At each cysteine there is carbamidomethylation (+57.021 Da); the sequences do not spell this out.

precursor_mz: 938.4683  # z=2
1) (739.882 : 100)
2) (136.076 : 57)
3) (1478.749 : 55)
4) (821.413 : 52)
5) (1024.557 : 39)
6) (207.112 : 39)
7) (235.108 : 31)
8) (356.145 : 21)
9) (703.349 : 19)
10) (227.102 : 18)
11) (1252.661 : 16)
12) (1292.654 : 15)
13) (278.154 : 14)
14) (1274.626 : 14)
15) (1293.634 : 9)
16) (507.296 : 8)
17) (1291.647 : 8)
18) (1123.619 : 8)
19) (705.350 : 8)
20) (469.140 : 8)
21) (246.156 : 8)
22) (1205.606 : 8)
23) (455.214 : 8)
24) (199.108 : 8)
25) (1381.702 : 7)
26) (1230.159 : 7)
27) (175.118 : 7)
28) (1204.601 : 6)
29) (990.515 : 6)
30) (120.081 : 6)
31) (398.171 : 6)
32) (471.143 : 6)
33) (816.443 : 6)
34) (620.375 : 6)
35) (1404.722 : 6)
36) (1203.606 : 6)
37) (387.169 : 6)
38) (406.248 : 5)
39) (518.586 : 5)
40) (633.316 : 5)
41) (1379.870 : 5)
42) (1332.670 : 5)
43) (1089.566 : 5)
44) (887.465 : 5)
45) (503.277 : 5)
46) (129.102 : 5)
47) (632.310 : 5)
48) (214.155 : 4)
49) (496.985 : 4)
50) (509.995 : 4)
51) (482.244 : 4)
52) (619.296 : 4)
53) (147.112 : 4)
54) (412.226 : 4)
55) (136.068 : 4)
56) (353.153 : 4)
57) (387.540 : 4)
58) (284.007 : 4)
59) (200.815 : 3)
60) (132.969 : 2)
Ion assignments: 147.11 (y1 +K); 278.15 (y2 +M); 406.25 (y3 +K); 507.30 (y4 +T); 620.38 (y5 +L); 1024.56 (y9); 1123.62 (y10 +V); 1252.66 (y11 +E); 1381.70 (y12 +E); 1478.75 (y13 +P); 739.88 (y13^2+); 821.41 (y14^2+ +Y); 235.11 (b2 +SF); 398.17 (b3 +Y); 129.10 (y1-18); 207.11 (a2); 199.11 (internal PE-28); 227.10 (internal PE); 356.15 (internal PEE); 455.21 (internal PEEV); 120.08 (imm F); 136.08 (imm Y)
Candidates:
  SFYPEEVSSMVLTKMK	0.99
PTMs: none
Formula: C84H134N18O26S2
Calculated monoisotopic mass: 1874.9158 Da
Explained intensity: 68%
Cleavages seen: 11 of 15
Source protein: Heat shock cognate 71 kDa protein (HSPA8, P11142)
Protein positions: 113-128
Protein's organism: Homo sapiens
Measured neutral mass: 1874.922 Da

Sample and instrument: Sample organism: Homo sapiens. Protease for the digest: trypsin. MS2 fragmentation method: HCD.